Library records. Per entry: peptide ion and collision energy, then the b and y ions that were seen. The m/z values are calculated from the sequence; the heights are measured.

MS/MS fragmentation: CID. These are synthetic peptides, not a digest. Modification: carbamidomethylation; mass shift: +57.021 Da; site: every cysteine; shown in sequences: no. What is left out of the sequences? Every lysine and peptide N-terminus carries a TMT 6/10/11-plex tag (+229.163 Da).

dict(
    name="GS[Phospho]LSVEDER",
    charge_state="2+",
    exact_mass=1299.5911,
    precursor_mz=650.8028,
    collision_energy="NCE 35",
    ions=[
    (287.192, 5.0, "b1"),
    (304.162, 100.0, "y2"),
    (419.188, 7.0, "y3"),
    (454.190, 5.0, "b2"),
    (548.231, 7.0, "y4"),
    (567.274, 2.0, "b3"),
    (734.332, 17.0, "y6"),
    (753.375, 3.0, "b5"),
    (847.416, 33.0, "y7"),
    (882.417, 10.0, "b6"),
    (997.444, 94.0, "b7"),
    (1126.487, 9.0, "b8")
]
)

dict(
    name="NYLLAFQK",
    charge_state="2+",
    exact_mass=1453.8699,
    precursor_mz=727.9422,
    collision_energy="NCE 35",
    ions=[
    (344.213, 30.0, "b1"),
    (376.276, 34.0, "y1"),
    (504.334, 37.0, "y2"),
    (507.276, 58.0, "b2"),
    (620.361, 100.0, "b3"),
    (651.403, 67.0, "y3"),
    (722.440, 53.0, "y4"),
    (733.445, 43.0, "b4"),
    (804.482, 66.0, "b5"),
    (835.524, 78.0, "y5"),
    (948.608, 48.0, "y6"),
    (951.550, 30.0, "b6"),
    (1079.609, 24.0, "b7"),
    (1111.671, 38.0, "y7")
]
)

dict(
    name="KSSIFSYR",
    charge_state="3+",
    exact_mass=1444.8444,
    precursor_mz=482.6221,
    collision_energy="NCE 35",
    ions=[
    (175.119, 14.0, "y1"),
    (294.218, 9.0, "b1²⁺"),
    (338.182, 10.0, "y2"),
    (381.250, 20.0, "b3²⁺"),
    (425.214, 7.0, "y3"),
    (430.219, 1.0, "y7²⁺"),
    (437.792, 23.0, "b4²⁺"),
    (511.326, 27.0, "b5²⁺"),
    (554.842, 100.0, "b6²⁺"),
    (572.283, 11.0, "y4"),
    (636.374, 30.0, "b7²⁺"),
    (674.460, 2.0, "b2"),
    (685.367, 6.0, "y5"),
    (772.399, 3.0, "y6"),
    (859.431, 8.0, "y7")
]
)